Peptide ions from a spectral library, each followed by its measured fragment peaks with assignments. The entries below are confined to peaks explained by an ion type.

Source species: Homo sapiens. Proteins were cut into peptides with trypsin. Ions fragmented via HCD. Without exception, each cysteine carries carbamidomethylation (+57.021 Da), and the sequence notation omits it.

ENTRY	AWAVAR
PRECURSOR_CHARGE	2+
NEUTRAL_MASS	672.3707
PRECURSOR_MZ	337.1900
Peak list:
416.263 (100) = y4
230.129 (23) = a2
175.120 (19) = y1
229.131 (15) = y2-NH3
345.227 (15) = y3
258.125 (14) = b2
159.092 (10) = Imm-W
293.162 (8) = y5-NH3²⁺
246.157 (5) = y2
171.114 (4) = internal AV
399.241 (3) = y4-NH3
602.341 (3) = y5
158.095 (3) = y1-NH3
$$$$
Estimated probability: 0.90

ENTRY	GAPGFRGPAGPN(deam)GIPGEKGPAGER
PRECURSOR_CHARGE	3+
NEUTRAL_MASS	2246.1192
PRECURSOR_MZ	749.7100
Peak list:
997.506 (100) = y10
499.257 (78) = y10²⁺
586.295 (63) = y6
175.119 (29) = y1
714.390 (27) = y7
155.082 (24) = internal PG
900.453 (21) = y9
284.124 (21) = internal PGE
1137.545 (20) = b13
1080.522 (19) = b12
101.072 (18) = a2
1222.636 (18) = a14
740.384 (17) = b8
529.274 (16) = y5
868.444 (14) = b10
240.135 (12) = internal EK-H2O
1167.616 (12) = y12
129.066 (11) = b2
120.081 (11) = Imm-F
1250.621 (11) = b14
569.274 (11) = b13²⁺
843.426 (9) = y8
723.356 (9) = b8-NH3
980.487 (8) = y10-NH3
127.087 (8) = internal PG-CO
226.117 (8) = b3
102.056 (8) = Imm-E
811.423 (8) = b9
141.102 (7) = internal AP-CO
584.305 (7) = y12²⁺
270.108 (7) = internal GPN(deam)
341.146 (6) = internal AGPN(deam)
490.752 (6) = y10-H2O²⁺+i
258.145 (6) = internal EK
357.698 (6) = y7²⁺
490.251 (6) = y10-H2O²⁺
450.730 (6) = y9²⁺
1060.049 (6) = y22²⁺
169.098 (6) = internal AP
469.242 (5) = internal PGEKG
$$$$
Estimated probability: 0.90

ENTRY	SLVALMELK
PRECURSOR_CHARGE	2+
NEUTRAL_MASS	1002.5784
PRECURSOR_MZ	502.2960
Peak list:
173.128 (100) = a2
803.468 (51) = y7
704.400 (49) = y6
201.123 (49) = b2
633.364 (21) = y5
520.280 (14) = y4
260.197 (14) = y2
445.210 (10) = internal ALME
371.228 (8) = b4
374.174 (8) = internal LME
300.191 (7) = b3
261.090 (7) = internal ME
389.239 (7) = y3
171.113 (6) = internal VA
284.197 (6) = internal LVA
147.113 (4) = y1
143.118 (4) = internal VA-CO
129.102 (3) = y1-H2O
316.168 (3) = internal ALM
245.132 (2) = internal LM
185.129 (2) = internal AL
415.237 (2) = internal VALM
130.086 (2) = y1-NH3
217.137 (1) = internal LM-CO
353.219 (1) = b4-H2O
233.095 (1) = internal ME-CO
$$$$
Estimated probability: 0.99